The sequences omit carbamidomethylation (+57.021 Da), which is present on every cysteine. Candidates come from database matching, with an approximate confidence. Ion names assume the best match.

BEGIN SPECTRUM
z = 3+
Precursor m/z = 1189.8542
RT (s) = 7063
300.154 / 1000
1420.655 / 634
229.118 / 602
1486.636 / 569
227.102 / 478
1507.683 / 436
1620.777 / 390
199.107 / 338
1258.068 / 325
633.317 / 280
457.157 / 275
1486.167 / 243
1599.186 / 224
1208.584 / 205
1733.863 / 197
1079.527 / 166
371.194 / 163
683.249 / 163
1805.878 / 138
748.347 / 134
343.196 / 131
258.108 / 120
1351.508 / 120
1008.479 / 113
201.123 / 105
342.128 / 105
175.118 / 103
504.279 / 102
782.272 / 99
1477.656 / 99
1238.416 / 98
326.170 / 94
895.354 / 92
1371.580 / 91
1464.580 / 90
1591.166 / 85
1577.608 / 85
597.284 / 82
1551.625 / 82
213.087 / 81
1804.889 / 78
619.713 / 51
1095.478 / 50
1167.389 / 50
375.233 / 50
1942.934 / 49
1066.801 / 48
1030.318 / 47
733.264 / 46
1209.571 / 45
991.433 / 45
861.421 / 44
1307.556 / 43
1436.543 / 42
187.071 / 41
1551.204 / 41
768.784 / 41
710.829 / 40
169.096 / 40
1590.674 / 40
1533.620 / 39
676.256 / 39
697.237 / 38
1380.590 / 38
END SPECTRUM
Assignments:
169.096 int AP
175.118 y1
187.071 int DA
199.107 int PE-CO
201.123 a2
213.087 int PD
227.102 int PE
229.118 b2
258.108 int DAA
300.154 b3
342.128 int EPD
343.196 a4
371.194 b4
375.233 y3
457.157 int PDED
504.279 y4
597.284 b6
633.317 y5
683.249 int PEPDED
710.829 y12²⁺
748.347 y6
861.421 y7
1008.479 y8
1079.527 y9
1208.584 y10
1258.068 y22²⁺
1371.580 y24-NH3²⁺
1420.655 y12
1507.683 y13
1590.674 y28-NH3²⁺
1591.166 y28-NH3²⁺ M+1
1599.186 y28²⁺
1620.777 y14
1733.863 y15
1804.889 y16
1805.878 y16 M+1
Plausible peptides:
  LDAAPEPDEDPMDDDHAILSPDEAFLDEESLR, probability 0.99
PTMs: none
Molecular formula: C151H227N37O61S
Explained intensity: 76%
Backbone bonds with an ion: 19 of 31
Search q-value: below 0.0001
Protein match: Uncharacterized protein (SPO1241, Q5LU18)
Protein positions: 237-268
Organism: Ruegeria pomeroyi
Measured neutral mass: 3566.541 Da
Order taken from the database: L1-D2, P5-E6, P7-D10, P11-H16, P21-D22, S30-L31

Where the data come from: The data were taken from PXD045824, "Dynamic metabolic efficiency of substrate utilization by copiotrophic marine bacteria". Organisms in this study: Alteromonas macleodii and Ruegeria pomeroyi DSS-3. Recorded for this sample: strain: DSS-3; material: cells; medium: acetate. enzyme=trypsin. Instrument used: Orbitrap Fusion.